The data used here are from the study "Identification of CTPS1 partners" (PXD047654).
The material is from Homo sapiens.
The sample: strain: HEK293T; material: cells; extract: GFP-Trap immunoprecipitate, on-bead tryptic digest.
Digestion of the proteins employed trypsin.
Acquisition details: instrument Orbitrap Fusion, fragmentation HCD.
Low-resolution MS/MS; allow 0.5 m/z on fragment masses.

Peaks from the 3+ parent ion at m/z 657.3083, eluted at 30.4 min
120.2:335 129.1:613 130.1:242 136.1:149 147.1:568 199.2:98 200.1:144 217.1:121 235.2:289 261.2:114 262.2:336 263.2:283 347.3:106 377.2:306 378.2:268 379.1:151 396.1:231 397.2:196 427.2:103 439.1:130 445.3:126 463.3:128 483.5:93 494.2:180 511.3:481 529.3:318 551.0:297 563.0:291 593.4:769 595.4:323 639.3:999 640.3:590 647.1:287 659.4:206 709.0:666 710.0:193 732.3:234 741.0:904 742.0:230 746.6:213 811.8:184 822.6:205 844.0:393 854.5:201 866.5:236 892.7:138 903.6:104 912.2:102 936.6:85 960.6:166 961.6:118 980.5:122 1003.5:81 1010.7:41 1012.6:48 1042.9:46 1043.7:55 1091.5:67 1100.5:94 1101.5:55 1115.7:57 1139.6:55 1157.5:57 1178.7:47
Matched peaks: 120.2 immonium F; 129.1 y1-H2O; 147.1 y1; 235.2 a2; 347.3 y3; 377.2 b3; 445.3 y8(2+); 529.3 b5-H2O; 639.3 y12(2+); 647.1 y6; 741.0 y14(2+); 854.5 y16(2+); 912.2 y17(2+); 960.6 y9; 961.6 y9+i; 1010.7 b9; 1091.5 y10; 1178.7 b11-NH3
ID: FDNIGM(+15.99)NAMANKDNASLK (likely, 65%); alternatively FDNIGMNAM(+15.99)ANKDNASLK (long shot, 30%)
These differ only in where the modification sits.
Observed mass: 1968.903 Da